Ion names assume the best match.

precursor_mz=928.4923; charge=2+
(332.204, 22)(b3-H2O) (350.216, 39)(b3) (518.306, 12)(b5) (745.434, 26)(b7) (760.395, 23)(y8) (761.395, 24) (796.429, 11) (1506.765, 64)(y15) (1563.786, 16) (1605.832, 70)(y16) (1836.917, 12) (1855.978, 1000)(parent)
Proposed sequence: HIVPAQVHVN(deam)GGALASER
Assignment confidence: high, 85%
Not ruled out: anything else [very low, 15%]
PTMs: deamidation on N10 | Chemical formula: C80H130N26O25 | Mass error: +0.0 ppm | Matched intensity: 95% | Cleavages seen: 5 of 17 | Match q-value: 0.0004 | Source protein: Tensin-1 (Tns1, E9Q0S6) | Residues: 650-667 | Precursor neutral mass: 1854.970 Da | Order not shown by the fragments: H1-I2, P4-A5, Q6-V7, H8-N10, G11-R18

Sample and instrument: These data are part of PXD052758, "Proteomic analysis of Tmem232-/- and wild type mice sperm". This one is from Mus musculus. Proteins were cut into peptides with trypsin. Instrument used: timsTOF Pro. Fragment m/z values are singly charged equivalents where a charge could be assigned, and as recorded otherwise.